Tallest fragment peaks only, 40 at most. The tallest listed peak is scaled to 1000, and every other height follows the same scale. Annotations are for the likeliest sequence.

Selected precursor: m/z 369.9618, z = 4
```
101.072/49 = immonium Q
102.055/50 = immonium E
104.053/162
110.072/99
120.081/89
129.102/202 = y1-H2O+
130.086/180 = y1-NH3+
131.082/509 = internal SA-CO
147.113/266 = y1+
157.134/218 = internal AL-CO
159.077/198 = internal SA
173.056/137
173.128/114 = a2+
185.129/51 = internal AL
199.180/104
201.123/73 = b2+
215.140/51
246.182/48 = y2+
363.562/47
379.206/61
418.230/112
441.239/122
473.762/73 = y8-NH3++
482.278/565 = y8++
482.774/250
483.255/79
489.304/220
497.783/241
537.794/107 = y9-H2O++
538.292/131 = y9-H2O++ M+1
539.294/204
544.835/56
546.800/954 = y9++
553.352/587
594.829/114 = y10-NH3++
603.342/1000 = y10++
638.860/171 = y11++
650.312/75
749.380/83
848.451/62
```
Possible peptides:
1. ISALEGYRGQRVK	almost certain
Modifications: none | Monoisotopic mass: 1475.8209 Da | Mass error: -1.9 ppm | Matched intensity: 64% | Bonds covered: 6 of 12 | Source protein: Asparagine--tRNA ligase, cytoplasmic (Nars1, Q8BP47) | Protein positions: 128-140 | Organism: Mus musculus

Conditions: The sample under study is from Mus musculus. Label-free total protein approach proteomics comparing young (1 month) and aged (22 month) mouse brains. Hippocampus, frontal cortex and cerebellum from five animals per age group were analysed to assess age-related changes in energy metabolism and neurotransmission proteins. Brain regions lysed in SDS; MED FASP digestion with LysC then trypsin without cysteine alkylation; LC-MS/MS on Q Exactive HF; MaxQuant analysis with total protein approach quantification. Conditions of this sample: strain: C57BL/10J; extract: SDS lysate, MED FASP LysC and trypsin digest. Enzyme used for proteolysis: trypsin. The instrument in this experiment was Q Exactive HF; ions were fragmented by HCD.